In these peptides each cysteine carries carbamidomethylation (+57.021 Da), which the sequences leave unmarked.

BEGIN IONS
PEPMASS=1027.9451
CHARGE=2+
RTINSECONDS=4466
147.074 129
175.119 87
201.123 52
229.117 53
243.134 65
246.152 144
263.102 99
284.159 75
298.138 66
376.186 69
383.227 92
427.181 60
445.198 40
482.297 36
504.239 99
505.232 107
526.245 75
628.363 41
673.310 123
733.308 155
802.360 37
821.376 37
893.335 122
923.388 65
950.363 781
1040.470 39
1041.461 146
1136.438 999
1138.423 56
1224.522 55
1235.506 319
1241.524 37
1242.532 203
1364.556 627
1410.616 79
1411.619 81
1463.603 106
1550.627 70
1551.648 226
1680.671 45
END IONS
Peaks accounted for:
175.119	y1 +R
246.152	y2 +A
504.239	y4 +EE
733.308	y7 +GGD
893.335	y8 +C
950.363	y9 +G
1136.438	y10 +W
1235.506	y11 +V
1364.556	y12 +E
1463.603	y13 +V
1550.627	y14 +S
263.102	b2 +FD
376.186	b3 +I
505.232	b4 +E
1551.648	b14
1680.671	b15 +E
673.310	b6-H2O
802.360	b7-H2O
201.123	internal DI-CO
229.117	internal DI
243.134	internal IE
Possible sequences:
1) FDIESVEVWGCGGDEEAR: 99%
Modified residues: only the fixed ones; Formula: C87H127N23O33S; Precursor mass error: +3.4 ppm; Share of listed intensity explained: 76%; Bond coverage: 14 of 17; Measured neutral mass: 2053.876 Da; Order not fixed by the main ion series: F1-D2, G12-D14

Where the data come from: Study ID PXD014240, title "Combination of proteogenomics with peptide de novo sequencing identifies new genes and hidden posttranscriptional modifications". Sample organism: Sordaria macrospora. Conditions of this sample: strain: R19027 (wild type); genotype: wild type; genome: PRJNA391581; material: mycelium; time: 7 days; medium: BMM liquid medium; method: trypsin digestion, pH 8. Proteolysis: trypsin.